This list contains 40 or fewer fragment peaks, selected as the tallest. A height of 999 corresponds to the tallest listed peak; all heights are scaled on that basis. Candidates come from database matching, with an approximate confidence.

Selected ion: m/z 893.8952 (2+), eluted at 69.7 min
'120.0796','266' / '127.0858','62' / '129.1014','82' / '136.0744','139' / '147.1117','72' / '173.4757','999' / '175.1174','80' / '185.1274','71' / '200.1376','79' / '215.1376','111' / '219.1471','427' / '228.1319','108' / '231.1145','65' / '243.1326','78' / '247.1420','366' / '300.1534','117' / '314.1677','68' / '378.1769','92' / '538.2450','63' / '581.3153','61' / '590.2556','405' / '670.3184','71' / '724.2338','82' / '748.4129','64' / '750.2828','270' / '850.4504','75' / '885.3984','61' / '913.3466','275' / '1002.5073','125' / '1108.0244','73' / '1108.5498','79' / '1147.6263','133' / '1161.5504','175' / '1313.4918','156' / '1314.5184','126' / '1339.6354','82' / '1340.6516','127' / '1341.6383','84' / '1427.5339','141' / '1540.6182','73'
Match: FVINGDDIYC[+57.0215]PDC[+57.0215]AK
P(correct): 99%
Matched intensity: 49%
Backbone bonds with an ion: 8 of 14
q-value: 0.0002
Protein match: Four and a half LIM domains protein 1 (H4Q32_020840, A0ABQ8M1P4)
Neutral mass: 1785.776 Da
Residues the ladder does not order: F1-V2, G5-I8, P11-D12, C13-A14
Assignments:
120.0796	imm(F)
129.1014	y(1)-18
136.0744	imm(Y)
147.1117	y(1)
200.1376	y(2)-18
219.1471	a(2)
228.1319	internal IN
247.1420	b(2)
378.1769	y(3)
590.2556	y(5)
750.2828	y(6)
913.3466	y(7)
1313.4918	y(11)
1427.5339	y(12)
1540.6182	y(13)

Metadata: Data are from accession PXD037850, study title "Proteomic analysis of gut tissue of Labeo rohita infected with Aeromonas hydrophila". The sample was taken from Labeo rohita. Recorded for this sample: material: intestine tissue; treatment: vehicle (PBS injection); time: 48 hours post infection. Proteolytic enzyme: trypsin. Spectra from Orbitrap Fusion, fragmentation method HCD.